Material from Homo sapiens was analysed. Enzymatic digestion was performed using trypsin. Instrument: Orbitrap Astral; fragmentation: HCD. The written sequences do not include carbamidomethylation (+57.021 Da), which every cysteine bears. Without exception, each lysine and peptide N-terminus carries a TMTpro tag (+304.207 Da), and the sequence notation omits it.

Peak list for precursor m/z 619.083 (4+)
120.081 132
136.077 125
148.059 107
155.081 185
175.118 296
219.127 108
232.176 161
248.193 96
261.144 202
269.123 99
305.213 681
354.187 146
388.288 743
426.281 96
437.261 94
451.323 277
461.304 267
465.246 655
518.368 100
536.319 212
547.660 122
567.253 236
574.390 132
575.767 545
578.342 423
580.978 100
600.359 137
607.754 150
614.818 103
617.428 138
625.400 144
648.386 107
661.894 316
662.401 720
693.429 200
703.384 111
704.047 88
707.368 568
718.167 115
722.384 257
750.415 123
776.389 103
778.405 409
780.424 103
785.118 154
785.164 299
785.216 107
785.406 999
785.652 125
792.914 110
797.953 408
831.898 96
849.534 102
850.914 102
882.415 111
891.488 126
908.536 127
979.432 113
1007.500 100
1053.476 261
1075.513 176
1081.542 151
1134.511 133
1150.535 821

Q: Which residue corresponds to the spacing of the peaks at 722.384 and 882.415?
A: gap=160.031; residue=cysteine (C) with carbamidomethylation; residue mass=160.031

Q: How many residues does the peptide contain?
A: It contains 16 residues.

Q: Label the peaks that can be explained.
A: 136.08 Y immonium | 175.12 y1 | 269.12 internal-PGN | 305.21 cleaved tag | 465.25 b1 | 536.32 y4 | 567.25 y10-17^2 | 575.77 y10^2 | 614.82 precursor-17^4 | 617.43 internal-ALK | 662.40 b6^2 | 707.37 b3 | 722.38 y6 | 750.42 a4 | 778.41 b4 | 882.42 y7 | 891.49 b5 | 979.43 y8-17 | 1053.48 y9 | 1150.54 y10

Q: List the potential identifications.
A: CLEALKPGNCGEYVVR (0.99)